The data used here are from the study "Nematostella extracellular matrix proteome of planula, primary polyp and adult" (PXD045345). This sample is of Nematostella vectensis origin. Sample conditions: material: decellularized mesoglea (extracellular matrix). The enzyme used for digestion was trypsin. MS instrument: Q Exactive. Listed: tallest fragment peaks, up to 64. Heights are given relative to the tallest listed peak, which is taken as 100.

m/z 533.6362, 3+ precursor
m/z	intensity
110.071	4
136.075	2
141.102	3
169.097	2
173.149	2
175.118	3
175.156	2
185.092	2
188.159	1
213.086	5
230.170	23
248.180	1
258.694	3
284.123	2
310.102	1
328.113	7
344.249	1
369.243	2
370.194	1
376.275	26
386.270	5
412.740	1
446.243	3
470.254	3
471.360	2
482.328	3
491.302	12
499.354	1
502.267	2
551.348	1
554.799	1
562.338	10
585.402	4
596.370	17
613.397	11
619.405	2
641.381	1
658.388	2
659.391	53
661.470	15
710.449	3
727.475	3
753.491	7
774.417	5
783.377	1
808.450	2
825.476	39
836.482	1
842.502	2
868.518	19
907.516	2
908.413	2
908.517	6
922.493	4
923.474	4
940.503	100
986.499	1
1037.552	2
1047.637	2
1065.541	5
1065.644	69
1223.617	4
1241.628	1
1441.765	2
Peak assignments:
376.275 y1 +K[+229.1629]
491.302 y2 +D
562.338 y3 +A
659.391 y4 +P
774.417 y5 +D
986.499 y7 +PD
386.270 b1 +[+229.1629]-R
499.354 b2 +L
613.397 b3 +N
710.449 b4 +P
825.476 b5 +D
940.503 b6 +D
1037.552 b7 +P
554.799 b8^2 +A
1223.617 b9 +D
641.381 y4-18
482.328 b2-17
596.370 b3-17
808.450 b5-17
922.493 b6-18
923.474 b6-17
471.360 a2
585.402 a3
141.102 PA-28 internal
169.097 PA internal
185.092 PD-28 internal
213.086 PD internal
284.123 DPA internal
328.113 PDD internal
230.170 whole tag
Top hit: [+229.1629]-RLNPDDPADK[+229.1629] (firm, 99%)
PTMs: a TMT 6/10/11-plex tag on the N-terminus and a TMT 6/10/11-plex tag on K10
Chemical formula: C63[13C]8H117N17[15N]2O22
Monoisotopic mass: 1597.8830 Da
Precursor mass error: +2.4 ppm
Cleavages seen: 9 of 9
Source protein: Elongation factor 1-gamma (NEMVEDRAFT_v1g178546, A7RIW1)
Organism: Nematostella vectensis
Stretches of unproven order: none